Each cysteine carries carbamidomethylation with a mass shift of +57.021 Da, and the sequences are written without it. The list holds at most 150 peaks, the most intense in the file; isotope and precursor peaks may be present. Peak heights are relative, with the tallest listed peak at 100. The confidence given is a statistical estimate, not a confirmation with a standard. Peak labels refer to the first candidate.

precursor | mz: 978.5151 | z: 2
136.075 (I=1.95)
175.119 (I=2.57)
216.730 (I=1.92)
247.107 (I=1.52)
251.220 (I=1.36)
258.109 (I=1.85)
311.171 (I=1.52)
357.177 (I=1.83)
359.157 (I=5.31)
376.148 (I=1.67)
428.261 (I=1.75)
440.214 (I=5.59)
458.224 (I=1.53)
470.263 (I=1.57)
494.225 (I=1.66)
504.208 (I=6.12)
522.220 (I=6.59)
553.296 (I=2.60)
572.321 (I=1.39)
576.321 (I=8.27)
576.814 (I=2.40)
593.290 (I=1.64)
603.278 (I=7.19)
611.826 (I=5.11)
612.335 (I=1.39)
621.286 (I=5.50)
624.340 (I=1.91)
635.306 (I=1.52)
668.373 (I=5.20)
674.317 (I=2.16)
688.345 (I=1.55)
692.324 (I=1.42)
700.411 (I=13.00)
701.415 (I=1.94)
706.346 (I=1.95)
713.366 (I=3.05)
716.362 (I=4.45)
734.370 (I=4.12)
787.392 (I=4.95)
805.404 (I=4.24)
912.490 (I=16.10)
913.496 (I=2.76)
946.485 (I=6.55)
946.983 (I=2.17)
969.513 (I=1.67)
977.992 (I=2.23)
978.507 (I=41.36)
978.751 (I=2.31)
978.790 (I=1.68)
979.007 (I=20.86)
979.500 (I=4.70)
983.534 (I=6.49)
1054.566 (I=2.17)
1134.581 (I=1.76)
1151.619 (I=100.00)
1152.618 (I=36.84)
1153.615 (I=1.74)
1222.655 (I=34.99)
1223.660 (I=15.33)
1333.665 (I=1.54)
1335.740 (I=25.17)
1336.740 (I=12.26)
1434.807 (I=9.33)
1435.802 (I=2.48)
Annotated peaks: 136.08: Y immonium, 175.12: y(1), 247.11: b(2)-H2O, 258.11: EGA internal, 311.17: APAA internal, 357.18: EGAV internal, 359.16: TEGA internal, 376.15: b(3)-H2O, 428.26: y(4), 494.23: a(5), 504.21: b(5)-H2O, 522.22: b(5), 572.32: y(6), 593.29: a(6), 603.28: b(6)-H2O, 611.83: y(13)++, 621.29: b(6), 668.37: y(14)++, 700.41: y(7), 701.42: y(7) 13C, 716.36: b(7)-H2O, 734.37: b(7), 787.39: b(8)-H2O, 805.40: b(8), 912.49: y(9), 913.50: y(9) 13C, 969.51: p-H2O++, 983.53: y(10), 1054.57: y(11), 1134.58: y(12)-NH3, 1151.62: y(12), 1152.62: y(12) 13C, 1153.62: y(12) 13C2, 1222.66: y(13), 1223.66: y(13) 13C, 1335.74: y(14), 1336.74: y(14) 13C, 1434.81: y(15), 1435.80: y(15) 13C
Likeliest peptide: YTEGAVLAPAAPDKGSPVGR 99%
Calculated monoisotopic mass: 1955.0112 Da | Precursor mass error: +2.3 ppm | Explained intensity: 75% | Bond coverage: 11 of 19 | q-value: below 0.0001 | Neutral mass: 1955.016 Da | Residues whose order the peaks leave open: Y1-A5, P12-D13, G15-S16, P17-G19

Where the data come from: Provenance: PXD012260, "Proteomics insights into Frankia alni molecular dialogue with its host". Source organism: Frankia alni ACN14a. Conditions of this sample: strain: ACN14a. The protease here was trypsin. Instrument = Q Exactive.